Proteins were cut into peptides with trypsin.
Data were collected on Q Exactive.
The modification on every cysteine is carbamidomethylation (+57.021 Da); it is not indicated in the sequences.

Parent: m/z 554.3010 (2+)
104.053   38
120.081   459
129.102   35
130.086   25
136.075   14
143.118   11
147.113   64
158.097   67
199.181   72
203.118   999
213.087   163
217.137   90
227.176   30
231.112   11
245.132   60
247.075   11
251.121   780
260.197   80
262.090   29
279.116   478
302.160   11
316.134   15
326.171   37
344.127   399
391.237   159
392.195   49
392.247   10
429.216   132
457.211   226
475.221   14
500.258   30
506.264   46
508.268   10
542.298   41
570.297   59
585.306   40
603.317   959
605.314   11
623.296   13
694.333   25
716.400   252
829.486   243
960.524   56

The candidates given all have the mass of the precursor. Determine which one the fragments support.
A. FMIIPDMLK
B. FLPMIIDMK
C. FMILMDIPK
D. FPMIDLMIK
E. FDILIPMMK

A; FMIIPDMLK. The counts of b and y ions that match are 11 for A, 3 for B, 8 for C, 5 for D and 2 for E.

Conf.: 99%
Matched peaks:
mz,ion
104.053,imm. M
120.081,imm. F
129.102,y1-H2O
130.086,y1-NH3
147.113,y1
199.181,internal II-CO
213.087,internal PD
217.137,internal MI-CO
227.176,internal II
245.132,internal MI
247.075,internal DM
251.121,a2
260.197,y2
279.116,b2
302.160,y5++
326.171,internal IPD
344.127,internal PDM
391.237,y3
392.195,b3
457.211,internal IPDM
506.264,y4
585.306,y5-H2O
603.317,y5
716.400,y6
829.486,y7
960.524,y8